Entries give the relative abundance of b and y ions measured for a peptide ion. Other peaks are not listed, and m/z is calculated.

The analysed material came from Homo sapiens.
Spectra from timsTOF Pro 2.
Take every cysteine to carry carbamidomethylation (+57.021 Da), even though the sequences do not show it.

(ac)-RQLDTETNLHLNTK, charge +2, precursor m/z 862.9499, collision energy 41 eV
475.287 <45>[y4] 612.346 <68>[y5] 725.430 <100>[y6] 1113.553 <38>[b9] 1250.612 <60>[b10]

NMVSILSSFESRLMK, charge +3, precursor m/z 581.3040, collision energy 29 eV
246.091 <25>[b2] 345.159 <49>[b3] 455.744 <44>[y7²⁺] 499.260 <33>[y8²⁺] 542.776 <58>[y9²⁺]
547.338 <25>[y4] 599.318 <39>[y10²⁺] 634.370 <28>[y5] 655.860 <48>[y11²⁺] 676.337 <4>[b12²⁺]
699.376 <53>[y12²⁺] 748.911 <100>[y13²⁺] 763.413 <37>[y6] 814.431 <62>[y14²⁺] 910.482 <62>[y7]
997.514 <24>[y8] 1084.546 <15>[y9] 1197.630 <19>[y10]

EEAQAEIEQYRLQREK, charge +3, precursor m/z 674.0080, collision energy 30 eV
259.092 <40>[b2] 330.130 <37>[b3] 458.188 <4>[b4] 496.785 <30>[y7²⁺] 529.225 <39>[b5]
560.815 <40>[y8²⁺] 625.336 <70>[y9²⁺] 658.268 <45>[b6] 673.399 <57>[y5] 674.312 <49>[b11²⁺]
681.878 <97>[y10²⁺] 746.399 <39>[y11²⁺] 781.918 <100>[y12²⁺] 845.947 <63>[y13²⁺] 872.934 <54>[b14²⁺]
881.466 <97>[y14²⁺] 945.987 <33>[y15²⁺]

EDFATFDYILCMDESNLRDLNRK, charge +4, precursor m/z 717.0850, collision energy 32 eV
245.077 <2>[b2] 303.214 <23>[y2] 392.145 <17>[b3] 417.257 <17>[y3] 463.182 <7>[b4]
530.341 <10>[y4] 558.318 <31>[y9²⁺] 564.230 <21>[b5] 622.839 <21>[y10²⁺] 680.352 <41>[y11²⁺]
711.298 <19>[b6] 745.873 <62>[y12²⁺] 825.888 <100>[y13²⁺] 826.325 <35>[b7] 882.430 <58>[y14²⁺]
938.972 <24>[y15²⁺] 989.389 <27>[b8] 1020.504 <23>[y16²⁺] 1078.017 <24>[y17²⁺] 1102.473 <13>[b9]
1215.557 <13>[b10]